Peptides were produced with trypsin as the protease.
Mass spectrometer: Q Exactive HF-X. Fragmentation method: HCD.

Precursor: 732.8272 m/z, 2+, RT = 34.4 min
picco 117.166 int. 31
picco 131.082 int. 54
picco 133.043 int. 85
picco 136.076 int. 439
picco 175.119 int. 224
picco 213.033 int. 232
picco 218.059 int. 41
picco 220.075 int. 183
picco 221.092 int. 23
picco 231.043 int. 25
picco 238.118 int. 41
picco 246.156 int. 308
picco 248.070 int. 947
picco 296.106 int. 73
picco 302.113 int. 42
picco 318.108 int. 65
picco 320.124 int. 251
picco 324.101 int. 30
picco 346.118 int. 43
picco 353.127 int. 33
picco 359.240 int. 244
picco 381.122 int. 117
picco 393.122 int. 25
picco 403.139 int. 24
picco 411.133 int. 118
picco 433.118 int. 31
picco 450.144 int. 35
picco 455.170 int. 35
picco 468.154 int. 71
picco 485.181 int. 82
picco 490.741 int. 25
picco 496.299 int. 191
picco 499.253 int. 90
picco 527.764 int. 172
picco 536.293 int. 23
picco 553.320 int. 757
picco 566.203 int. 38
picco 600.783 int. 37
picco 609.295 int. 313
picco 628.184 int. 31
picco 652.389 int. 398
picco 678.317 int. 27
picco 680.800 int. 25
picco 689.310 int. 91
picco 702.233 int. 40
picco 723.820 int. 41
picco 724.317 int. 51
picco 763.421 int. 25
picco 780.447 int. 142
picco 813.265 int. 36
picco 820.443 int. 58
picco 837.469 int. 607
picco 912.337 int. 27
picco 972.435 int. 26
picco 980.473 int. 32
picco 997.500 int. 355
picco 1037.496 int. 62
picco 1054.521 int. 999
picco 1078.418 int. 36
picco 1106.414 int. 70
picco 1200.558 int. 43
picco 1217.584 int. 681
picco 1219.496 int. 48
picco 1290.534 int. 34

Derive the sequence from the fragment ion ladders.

Neutral precursor mass: 1463.640 Da, from m/z 732.8272 at charge 2+.

y ions read from the C-terminal end; the starting point is water plus a proton (19.018):
y1 175.119: +156.101 = R
y2 246.156: +71.037 = A
y3 359.240: +113.084 = L/I
y4 496.299: +137.059 = H
y5 553.320: +57.021 = G
y6 652.389: +99.069 = V
y7 780.447: +128.058 = Q
y8 837.469: +57.022 = G
y9 997.500: +160.031 = C(+57.02)
y10 1054.521: +57.021 = G
y11 1217.584: +163.063 = Y
Gap between the last y ion and the whole peptide (MH+): 247.06 = a gap consistent with C(+57.02) + S

b series, read from the N-terminus, starting from a proton (1.007):
b2 248.070: +247.063 = a gap consistent with C(+57.02) + S
b3 411.133: +163.063 = Y
b4 468.154: +57.021 = G
b5 628.184: +160.030 = C(+57.02)
b7 813.265: +185.081 = a gap consistent with A + N, or G + Q
b8 912.337: +99.072 = V
b10 1106.414: +194.077 = a gap consistent with G + H
b11 1219.496: +113.082 = L/I
b12 1290.534: +71.038 = A
MH+ - H2O - last b ion: 156.10 = R

That gives [247.063]YGC(cam)GQVGHLAR; these steps do not settle the rest. L = Leu or Ile.

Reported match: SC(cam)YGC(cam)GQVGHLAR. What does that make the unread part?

Gap 247.063 -> SC(cam) (247.063)
Total: 1463.640 Da calculated, 1463.640 Da from the precursor.

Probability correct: 99%
Peak assignments:
133.043  C(cam) immonium
136.076  Y immonium
175.119  y1
218.059  GC(cam) internal
220.075  a2
221.092  YG internal
246.156  y2
248.070  b2
296.106  C(cam)Y-CO internal
324.101  C(cam)Y internal
346.118  C(cam)GQ internal
359.240  y3
381.122  C(cam)YG internal
393.122  b3-H2O
403.139  GC(cam)GQ internal
411.133  b3
450.144  b4-H2O
468.154  b4
490.741  y9-NH3 2+
496.299  y4
499.253  y9 2+
527.764  y10 2+
536.293  y5-NH3
553.320  y5
600.783  y11-NH3 2+
609.295  y11 2+
628.184  b5
652.389  y6
680.800  y12-NH3 2+
689.310  y12 2+
723.820  prec-H2O 2+
724.317  prec-NH3 2+
763.421  y7-NH3
780.447  y7
813.265  b7
820.443  y8-NH3
837.469  y8
912.337  b8
980.473  y9-NH3
997.500  y9
1037.496  y10-NH3
1054.521  y10
1078.418  a10
1106.414  b10
1200.558  y11-NH3
1217.584  y11
1219.496  b11
1290.534  b12